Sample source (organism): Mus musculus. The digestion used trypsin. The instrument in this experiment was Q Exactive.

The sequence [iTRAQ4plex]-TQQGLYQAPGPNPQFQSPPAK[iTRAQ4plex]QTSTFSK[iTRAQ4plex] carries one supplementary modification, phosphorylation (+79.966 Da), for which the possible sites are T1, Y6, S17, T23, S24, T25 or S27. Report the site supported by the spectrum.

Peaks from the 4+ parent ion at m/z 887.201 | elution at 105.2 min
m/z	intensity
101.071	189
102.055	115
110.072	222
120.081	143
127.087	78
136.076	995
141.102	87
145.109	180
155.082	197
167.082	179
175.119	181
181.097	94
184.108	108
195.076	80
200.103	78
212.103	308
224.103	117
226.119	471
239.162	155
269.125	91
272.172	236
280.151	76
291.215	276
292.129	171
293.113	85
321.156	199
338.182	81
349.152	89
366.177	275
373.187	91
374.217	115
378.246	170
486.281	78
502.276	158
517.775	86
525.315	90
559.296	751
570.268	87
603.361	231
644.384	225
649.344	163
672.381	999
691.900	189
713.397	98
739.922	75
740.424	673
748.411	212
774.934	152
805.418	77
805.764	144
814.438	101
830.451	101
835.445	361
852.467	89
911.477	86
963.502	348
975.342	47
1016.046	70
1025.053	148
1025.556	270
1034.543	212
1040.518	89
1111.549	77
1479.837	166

Supporting ion data: y10(2+) at 691.900, y11(2+) at 740.424 and y11 at 1479.837. Fit: S17, not T23. y10(2+) at 691.900, y11(2+) at 740.424 and y11 at 1479.837: consistent with S17, not with S24. Agreement with y10(2+) at 691.900, y11(2+) at 740.424 and y11 at 1479.837 is found for S17 but not for T25. The site of modification is S17; the peptide is [iTRAQ4plex]-TQQGLYQAPGPNPQFQS[Phospho]PPAK[iTRAQ4plex]QTSTFSK[iTRAQ4plex].

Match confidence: very high, 99%
Labelled peaks: [(101.071, "imm(Q)"), (120.081, "imm(F)"), (127.087, "internal PG-CO"), (136.076, "imm(Y)"), (145.109, "intact tag"), (155.082, "internal PG"), (184.108, "internal PN-CO"), (200.103, "internal QA"), (212.103, "internal PN"), (226.119, "internal PQ"), (269.125, "internal GPN"), (291.215, "y1"), (292.129, "internal YQ"), (366.177, "internal PGPN"), (373.187, "internal PQF"), (374.217, "b2"), (378.246, "y2"), (502.276, "b3"), (525.315, "y3"), (559.296, "b4"), (644.384, "a5"), (672.381, "b5"), (691.900, "y10(2+)"), (713.397, "y5"), (740.424, "y11(2+)"), (774.934, "y12-H3PO4(2+)"), (814.438, "y6"), (835.445, "b6"), (963.502, "b7"), (1025.053, "y16-H3PO4(2+)"), (1025.556, "y16-H3PO4(2+) 13C"), (1034.543, "b8"), (1479.837, "y11")]